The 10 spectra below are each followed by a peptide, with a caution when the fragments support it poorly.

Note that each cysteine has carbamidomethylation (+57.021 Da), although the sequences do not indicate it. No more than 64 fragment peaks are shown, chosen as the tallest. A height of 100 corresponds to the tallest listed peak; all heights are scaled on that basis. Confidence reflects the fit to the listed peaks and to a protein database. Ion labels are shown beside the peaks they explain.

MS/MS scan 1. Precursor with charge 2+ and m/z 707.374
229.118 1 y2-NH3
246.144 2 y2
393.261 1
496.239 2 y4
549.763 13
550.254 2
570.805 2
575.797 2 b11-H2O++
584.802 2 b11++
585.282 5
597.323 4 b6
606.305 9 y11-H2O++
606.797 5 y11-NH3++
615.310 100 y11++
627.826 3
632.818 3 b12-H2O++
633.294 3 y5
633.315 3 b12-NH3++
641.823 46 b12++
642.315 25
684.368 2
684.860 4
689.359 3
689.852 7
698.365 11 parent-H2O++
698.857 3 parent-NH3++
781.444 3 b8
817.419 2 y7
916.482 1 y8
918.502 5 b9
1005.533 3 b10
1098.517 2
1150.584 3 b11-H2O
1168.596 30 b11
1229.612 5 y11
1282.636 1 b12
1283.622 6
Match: AIPSEVLAHSYNL
Posterior probability: 99%
Other contenders: n/a
Monoisotopic mass: 1412.7300 Da; Observed mass: 1412.733 Da; Specificity: one end was not made by the enzyme

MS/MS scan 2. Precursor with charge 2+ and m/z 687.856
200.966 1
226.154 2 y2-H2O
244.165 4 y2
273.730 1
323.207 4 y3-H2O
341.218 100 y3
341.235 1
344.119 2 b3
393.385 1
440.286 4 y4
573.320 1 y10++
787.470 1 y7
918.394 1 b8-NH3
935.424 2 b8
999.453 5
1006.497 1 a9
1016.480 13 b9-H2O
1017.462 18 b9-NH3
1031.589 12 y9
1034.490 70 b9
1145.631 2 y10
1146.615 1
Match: NN[+0.9840]NPFSFLVPPK
Posterior probability: 70%
Other contenders: N[+0.9840]NNPFSFLVPPK [25%]
Observed mass: 1373.697 Da

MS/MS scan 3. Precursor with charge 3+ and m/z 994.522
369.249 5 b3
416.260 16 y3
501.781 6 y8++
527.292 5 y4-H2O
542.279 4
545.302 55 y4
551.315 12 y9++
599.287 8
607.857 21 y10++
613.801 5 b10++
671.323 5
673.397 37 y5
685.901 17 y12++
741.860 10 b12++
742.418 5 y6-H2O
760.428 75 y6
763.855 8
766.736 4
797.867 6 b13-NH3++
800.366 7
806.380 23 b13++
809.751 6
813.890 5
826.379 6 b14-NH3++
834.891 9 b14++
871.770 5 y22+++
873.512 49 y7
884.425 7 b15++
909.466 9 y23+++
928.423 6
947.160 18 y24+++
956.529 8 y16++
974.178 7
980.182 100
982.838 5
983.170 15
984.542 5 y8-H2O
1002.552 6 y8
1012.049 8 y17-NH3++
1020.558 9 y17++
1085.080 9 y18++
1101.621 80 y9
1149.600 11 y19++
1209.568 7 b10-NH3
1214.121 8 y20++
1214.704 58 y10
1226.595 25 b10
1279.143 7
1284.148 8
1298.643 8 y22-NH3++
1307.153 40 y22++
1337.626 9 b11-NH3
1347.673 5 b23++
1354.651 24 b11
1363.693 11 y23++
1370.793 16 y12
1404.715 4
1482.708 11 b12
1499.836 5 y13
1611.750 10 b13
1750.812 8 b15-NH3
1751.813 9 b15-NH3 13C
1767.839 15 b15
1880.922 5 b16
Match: [+43.0058]-VLLGEEEEQRQQEGVIVELSKEQIR
Posterior probability: 80%
Other contenders: n/a
Observed mass: 2980.544 Da

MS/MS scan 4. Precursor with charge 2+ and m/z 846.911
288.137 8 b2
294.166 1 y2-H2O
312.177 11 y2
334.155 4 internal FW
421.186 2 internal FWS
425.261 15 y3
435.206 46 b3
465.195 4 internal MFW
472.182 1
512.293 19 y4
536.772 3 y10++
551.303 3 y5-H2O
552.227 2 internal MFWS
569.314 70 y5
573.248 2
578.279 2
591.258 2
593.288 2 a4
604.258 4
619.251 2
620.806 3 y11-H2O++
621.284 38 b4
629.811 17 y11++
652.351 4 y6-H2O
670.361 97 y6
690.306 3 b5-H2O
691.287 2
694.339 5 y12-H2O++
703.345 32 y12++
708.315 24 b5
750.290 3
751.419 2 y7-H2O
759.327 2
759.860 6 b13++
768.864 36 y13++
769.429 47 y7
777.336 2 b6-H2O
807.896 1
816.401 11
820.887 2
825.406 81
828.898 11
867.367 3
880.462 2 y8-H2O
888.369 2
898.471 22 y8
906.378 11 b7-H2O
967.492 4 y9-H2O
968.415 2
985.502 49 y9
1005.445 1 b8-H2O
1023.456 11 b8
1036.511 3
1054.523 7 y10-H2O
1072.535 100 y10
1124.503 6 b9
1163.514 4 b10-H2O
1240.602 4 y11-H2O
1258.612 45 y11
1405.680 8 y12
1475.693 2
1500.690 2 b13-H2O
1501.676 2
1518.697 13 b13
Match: [+43.0058]-LMFWSSEVTGSLHR
Posterior probability: 90%
Other contenders: n/a
Monoisotopic mass: 1691.8090 Da; Observed mass: 1691.807 Da

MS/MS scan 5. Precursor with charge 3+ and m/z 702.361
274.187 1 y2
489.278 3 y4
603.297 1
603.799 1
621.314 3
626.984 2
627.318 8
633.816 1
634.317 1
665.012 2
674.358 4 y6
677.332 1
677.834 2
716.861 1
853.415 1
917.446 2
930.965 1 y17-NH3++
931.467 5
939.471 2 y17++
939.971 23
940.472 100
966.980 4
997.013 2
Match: [+43.0058]-AIPSEVLSNSYNLGQSQVR
Posterior probability: 35%
Other contenders: n/a
Observed mass: 2104.061 Da

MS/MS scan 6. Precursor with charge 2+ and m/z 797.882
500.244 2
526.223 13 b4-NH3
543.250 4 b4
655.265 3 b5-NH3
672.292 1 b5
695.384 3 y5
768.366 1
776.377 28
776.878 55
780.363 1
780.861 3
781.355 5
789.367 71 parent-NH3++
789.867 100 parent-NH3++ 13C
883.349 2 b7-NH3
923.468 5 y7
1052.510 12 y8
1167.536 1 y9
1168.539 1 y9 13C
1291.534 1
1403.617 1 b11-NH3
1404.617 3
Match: [+43.0058]-VREDENNPFYLR
Posterior probability: 40%
Other contenders: n/a
Observed mass: 1593.749 Da

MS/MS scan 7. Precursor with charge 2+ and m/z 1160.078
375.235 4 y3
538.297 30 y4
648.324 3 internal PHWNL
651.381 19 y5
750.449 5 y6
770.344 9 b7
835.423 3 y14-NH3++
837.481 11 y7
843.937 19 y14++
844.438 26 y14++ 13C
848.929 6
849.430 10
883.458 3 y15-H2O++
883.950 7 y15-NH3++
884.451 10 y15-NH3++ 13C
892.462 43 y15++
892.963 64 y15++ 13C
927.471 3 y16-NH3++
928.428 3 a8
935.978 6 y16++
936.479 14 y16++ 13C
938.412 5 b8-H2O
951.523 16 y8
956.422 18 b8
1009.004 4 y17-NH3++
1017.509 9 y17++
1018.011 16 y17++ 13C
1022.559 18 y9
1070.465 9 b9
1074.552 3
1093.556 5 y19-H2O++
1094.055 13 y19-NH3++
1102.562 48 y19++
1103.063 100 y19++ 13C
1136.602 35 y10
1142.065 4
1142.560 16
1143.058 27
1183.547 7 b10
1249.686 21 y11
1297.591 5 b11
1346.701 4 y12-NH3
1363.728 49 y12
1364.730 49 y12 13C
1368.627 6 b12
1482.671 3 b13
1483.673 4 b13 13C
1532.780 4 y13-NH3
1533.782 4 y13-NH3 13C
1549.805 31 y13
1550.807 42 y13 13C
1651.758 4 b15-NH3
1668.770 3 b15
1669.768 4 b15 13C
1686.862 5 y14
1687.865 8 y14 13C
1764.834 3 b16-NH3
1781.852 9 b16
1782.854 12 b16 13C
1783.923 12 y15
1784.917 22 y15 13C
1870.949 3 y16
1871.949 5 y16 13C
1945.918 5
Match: N[+0.9840]GIYSPHWNLNANSVIYVTR
Posterior probability: 98%
Other contenders: n/a
Monoisotopic mass: 2318.1444 Da; Observed mass: 2318.141 Da

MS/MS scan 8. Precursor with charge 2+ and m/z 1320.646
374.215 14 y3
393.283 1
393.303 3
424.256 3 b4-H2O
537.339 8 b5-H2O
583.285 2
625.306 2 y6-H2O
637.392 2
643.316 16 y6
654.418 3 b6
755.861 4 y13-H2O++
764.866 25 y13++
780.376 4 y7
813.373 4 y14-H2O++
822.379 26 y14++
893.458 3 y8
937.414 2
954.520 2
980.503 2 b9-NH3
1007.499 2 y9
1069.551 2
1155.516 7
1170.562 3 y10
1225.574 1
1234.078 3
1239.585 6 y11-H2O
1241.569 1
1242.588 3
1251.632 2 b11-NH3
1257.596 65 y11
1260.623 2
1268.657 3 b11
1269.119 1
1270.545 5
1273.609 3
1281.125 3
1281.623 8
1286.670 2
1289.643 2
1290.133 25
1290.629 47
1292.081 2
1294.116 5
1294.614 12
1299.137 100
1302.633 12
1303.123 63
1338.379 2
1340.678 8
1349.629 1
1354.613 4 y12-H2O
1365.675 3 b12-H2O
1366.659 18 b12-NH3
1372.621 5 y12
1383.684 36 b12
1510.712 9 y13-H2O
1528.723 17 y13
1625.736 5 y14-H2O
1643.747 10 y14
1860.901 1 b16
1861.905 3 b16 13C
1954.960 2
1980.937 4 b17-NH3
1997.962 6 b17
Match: [+43.0058]-AILTLVNNDDRDSYNLHPGDAQR
Posterior probability: 45%
Other contenders: n/a
Observed mass: 2639.277 Da

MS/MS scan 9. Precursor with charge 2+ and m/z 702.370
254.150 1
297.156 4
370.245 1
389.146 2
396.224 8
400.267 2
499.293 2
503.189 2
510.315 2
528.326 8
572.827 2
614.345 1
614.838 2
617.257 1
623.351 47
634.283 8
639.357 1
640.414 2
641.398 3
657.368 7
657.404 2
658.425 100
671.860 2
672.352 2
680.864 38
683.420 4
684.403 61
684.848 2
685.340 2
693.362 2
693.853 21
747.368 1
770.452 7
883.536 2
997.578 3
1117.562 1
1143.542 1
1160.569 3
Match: unknown
Observed mass: 1402.725 Da

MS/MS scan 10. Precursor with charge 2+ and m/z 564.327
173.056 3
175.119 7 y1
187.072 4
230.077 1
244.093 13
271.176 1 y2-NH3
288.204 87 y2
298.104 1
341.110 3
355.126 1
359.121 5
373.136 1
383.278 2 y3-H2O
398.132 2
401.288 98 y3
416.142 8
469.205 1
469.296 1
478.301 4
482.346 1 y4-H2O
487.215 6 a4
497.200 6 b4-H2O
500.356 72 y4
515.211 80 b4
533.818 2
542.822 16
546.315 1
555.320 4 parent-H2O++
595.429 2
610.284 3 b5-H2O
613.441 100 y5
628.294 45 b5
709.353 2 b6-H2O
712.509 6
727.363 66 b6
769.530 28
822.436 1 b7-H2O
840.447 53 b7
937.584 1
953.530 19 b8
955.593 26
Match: [+43.0058]-DQVELVILR
Posterior probability: 75%
Other contenders: n/a
Observed mass: 1126.639 Da

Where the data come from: The digest was prepared with trypsin. Acquired on LTQ Orbitrap with CID.